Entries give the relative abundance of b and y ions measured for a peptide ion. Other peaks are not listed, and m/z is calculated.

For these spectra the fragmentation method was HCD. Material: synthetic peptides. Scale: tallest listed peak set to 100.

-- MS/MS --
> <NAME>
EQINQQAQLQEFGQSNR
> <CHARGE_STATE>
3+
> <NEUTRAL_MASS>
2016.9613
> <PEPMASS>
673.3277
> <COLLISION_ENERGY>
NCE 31
175.119 <100> [y1]
258.108 <21> [b2]
289.162 <2> [y2]
371.193 <27> [b3]
376.194 <20> [y3]
419.196 <1> [y7 2+]
485.235 <7> [b4]
504.252 <9> [y4]
561.274 <34> [y5]
613.294 <8> [b5]
639.315 <6> [y11 2+]
708.342 <26> [y6]
741.353 <4> [b6]
812.390 <1> [b7]
837.385 <31> [y7]
940.448 <3> [b8]
965.444 <30> [y8]
1078.528 <11> [y9]
1206.586 <6> [y10]
1277.623 <3> [y11]
1405.682 <3> [y12]
1642.782 <2> [b14]

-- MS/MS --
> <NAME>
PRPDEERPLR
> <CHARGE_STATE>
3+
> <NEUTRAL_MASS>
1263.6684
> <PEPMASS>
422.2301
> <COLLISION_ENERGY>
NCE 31
175.119 <32> [y1]
193.132 <4> [y3 2+]
233.624 <2> [b4 2+]
254.161 <18> [b2]
271.182 <17> [y4 2+]
288.203 <1> [y2]
298.145 <5> [b5 2+]
335.703 <100> [y5 2+]
351.214 <2> [b3]
362.667 <2> [b6 2+]
385.256 <12> [y3]
400.225 <41> [y6 2+]
440.717 <12> [b7 2+]
466.241 <19> [b4]
489.244 <1> [b8 2+]
506.265 <18> [y8 2+]
541.357 <2> [y4]
545.786 <7> [b9 2+]
595.283 <40> [b5]
724.326 <4> [b6]

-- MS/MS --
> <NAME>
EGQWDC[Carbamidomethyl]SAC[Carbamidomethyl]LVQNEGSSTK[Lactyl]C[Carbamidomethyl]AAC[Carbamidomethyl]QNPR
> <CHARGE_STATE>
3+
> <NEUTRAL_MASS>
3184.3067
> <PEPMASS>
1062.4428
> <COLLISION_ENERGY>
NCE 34
175.119 <45> [y1]
272.172 <100> [y2]
315.130 <22> [b3]
386.215 <36> [y3]
514.273 <26> [y4]

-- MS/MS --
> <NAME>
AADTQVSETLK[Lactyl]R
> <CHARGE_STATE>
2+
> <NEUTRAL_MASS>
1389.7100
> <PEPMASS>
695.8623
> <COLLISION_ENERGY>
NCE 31
143.081 <19> [b2]
175.119 <100> [y1]
258.108 <37> [b3]
359.156 <17> [b4]
375.235 <5> [y2]
487.215 <15> [b5]
488.319 <9> [y3]
567.312 <2> [y9 2+]
586.283 <4> [b6]
589.367 <14> [y4]
608.806 <1> [b11 2+]
718.409 <20> [y5]
802.358 <1> [b8]
805.441 <94> [y6]
904.510 <63> [y7]
1032.568 <19> [y8]
1133.616 <6> [y9]
1248.643 <2> [y10]

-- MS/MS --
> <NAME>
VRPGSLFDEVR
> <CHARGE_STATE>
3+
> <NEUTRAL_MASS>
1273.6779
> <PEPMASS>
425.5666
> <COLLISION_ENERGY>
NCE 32
175.119 <26> [y1]
177.118 <1> [b3 2+]
249.145 <4> [b5 2+]
256.177 <13> [b2]
259.632 <1> [y4 2+]
274.187 <45> [y2]
305.687 <4> [b6 2+]
333.166 <10> [y5 2+]
353.230 <1> [b3]
379.221 <7> [b7 2+]
403.230 <36> [y3]
410.251 <3> [b4]
433.224 <1> [y7 2+]
497.283 <55> [b5]
510.261 <2> [y9 2+]
518.257 <100> [y4]
610.367 <70> [b6]
665.325 <68> [y5]
757.436 <2> [b7]
778.409 <2> [y6]
865.441 <1> [y7]
872.462 <2> [b8]
922.463 <3> [y8]

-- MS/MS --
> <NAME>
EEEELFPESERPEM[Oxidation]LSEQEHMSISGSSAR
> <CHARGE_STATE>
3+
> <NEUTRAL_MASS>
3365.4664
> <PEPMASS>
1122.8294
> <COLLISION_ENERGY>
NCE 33
175.119 <23> [y1]
246.156 <4> [y2]
259.092 <81> [b2]
388.135 <28> [b3]
477.242 <17> [y5]
516.748 <10> [y10 2+]
517.178 <38> [b4]
564.274 <25> [y6]
630.262 <20> [b5]
677.358 <14> [y7]
764.390 <56> [y8]
777.330 <7> [b6]
895.430 <16> [y9]
1032.489 <12> [y10]
1074.494 <11> [y19 2+]
1161.532 <5> [y11]
1247.053 <9> [y22 2+]
1295.579 <100> [y23 2+]
1369.113 <38> [y24 2+]
1375.601 <8> [b11]
1425.655 <8> [y25 2+]

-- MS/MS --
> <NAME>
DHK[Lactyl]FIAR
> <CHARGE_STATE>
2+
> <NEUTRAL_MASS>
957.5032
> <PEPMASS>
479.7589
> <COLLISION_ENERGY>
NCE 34
175.119 <28> [y1]
246.156 <11> [y2]
253.093 <76> [b2]
353.716 <2> [y5 2+]
359.240 <13> [y3]
422.245 <31> [y6 2+]
453.209 <20> [b3]
506.309 <68> [y4]
600.278 <1> [b4]
706.425 <100> [y5]
713.362 <2> [b5]
784.399 <1> [b6]
843.484 <1> [y6]

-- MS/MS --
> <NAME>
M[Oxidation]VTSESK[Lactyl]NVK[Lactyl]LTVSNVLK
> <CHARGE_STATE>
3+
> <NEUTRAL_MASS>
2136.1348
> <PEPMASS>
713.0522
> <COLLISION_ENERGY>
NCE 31
147.113 <41> [y1]
247.111 <22> [b2]
260.197 <11> [y2]
348.159 <17> [b3]
359.265 <5> [y3]
435.191 <12> [b4]
473.308 <17> [y4]
483.216 <3> [b8 2+]
532.750 <7> [b9 2+]
537.332 <2> [y9 2+]
564.233 <6> [b5]
651.265 <11> [b6]
659.409 <35> [y6]
689.350 <12> [b11 2+]
760.456 <93> [y7]
787.462 <2> [y13 2+]
789.408 <23> [b13 2+]
851.382 <7> [b7]
873.540 <100> [y8]
895.499 <3> [y15 2+]
939.480 <72> [b16 2+]
965.424 <18> [b8]
995.557 <3> [y17 2+]
1064.493 <43> [b9]
1073.656 <59> [y9]
1172.725 <9> [y10]
1264.609 <1> [b10]
1286.768 <3> [y11]

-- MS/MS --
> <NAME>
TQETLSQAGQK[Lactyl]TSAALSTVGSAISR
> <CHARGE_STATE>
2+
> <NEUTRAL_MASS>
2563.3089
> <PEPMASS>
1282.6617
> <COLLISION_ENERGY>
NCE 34
175.119 <22> [y1]
230.114 <51> [b2]
262.151 <35> [y2]
359.156 <36> [b3]
375.235 <13> [y3]
446.272 <19> [y4]
460.204 <25> [b4]
533.304 <14> [y5]
573.288 <15> [b5]
590.326 <98> [y6]
660.320 <7> [b6]
689.394 <34> [y7]
788.378 <6> [b7]
790.442 <35> [y8]
859.416 <13> [b8]
877.474 <79> [y9]
916.437 <4> [b9]
990.558 <54> [y10]
1044.496 <7> [b10]
1061.595 <61> [y11]
1132.632 <34> [y12]
1219.664 <78> [y13]
1320.712 <100> [y14]
1520.828 <47> [y15]
1648.886 <16> [y16]
1687.850 <5> [b16]
1705.908 <76> [y17]
1776.945 <57> [y18]
1905.004 <12> [y19]
1974.998 <5> [b19]
1992.036 <21> [y20]